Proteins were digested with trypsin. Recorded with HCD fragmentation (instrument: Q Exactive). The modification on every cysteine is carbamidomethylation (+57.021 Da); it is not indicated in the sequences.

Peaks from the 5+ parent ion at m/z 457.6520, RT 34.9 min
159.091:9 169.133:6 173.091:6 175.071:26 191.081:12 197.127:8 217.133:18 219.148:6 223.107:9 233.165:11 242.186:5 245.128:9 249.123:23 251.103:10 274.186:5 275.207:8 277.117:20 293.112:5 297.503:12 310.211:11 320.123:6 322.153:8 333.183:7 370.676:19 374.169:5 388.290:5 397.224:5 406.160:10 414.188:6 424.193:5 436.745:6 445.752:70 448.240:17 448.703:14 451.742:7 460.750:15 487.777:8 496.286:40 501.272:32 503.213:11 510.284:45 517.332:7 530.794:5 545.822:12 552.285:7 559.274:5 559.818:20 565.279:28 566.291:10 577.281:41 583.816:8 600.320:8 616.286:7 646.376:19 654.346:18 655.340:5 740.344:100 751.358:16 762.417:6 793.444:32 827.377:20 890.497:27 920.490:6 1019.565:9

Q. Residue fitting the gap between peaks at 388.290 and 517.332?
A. A difference of 129.042 is observed; it matches glutamate (E), residue mass 129.043.

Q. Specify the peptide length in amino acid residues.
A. 20 residues long.

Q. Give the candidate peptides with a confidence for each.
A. ATNHKPLTGVVFEPFEELKK [0.99]

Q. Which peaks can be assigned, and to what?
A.
y7²⁺	445.752
b10²⁺	510.284
y6	793.444
y7	890.497
b11²⁺	559.818
y5	646.376
b9²⁺	460.750
y7³⁺	297.503
EPFE internal	503.213
FEE internal	406.160
b10	1019.565
y2	275.207
b9-H2O²⁺	451.742
y4	517.332
b5	552.285
b7	762.417
y7-H2O²⁺	436.745
b2	173.091
b9	920.490
y3	388.290
y6²⁺	397.224
FEP internal	374.169
b4	424.193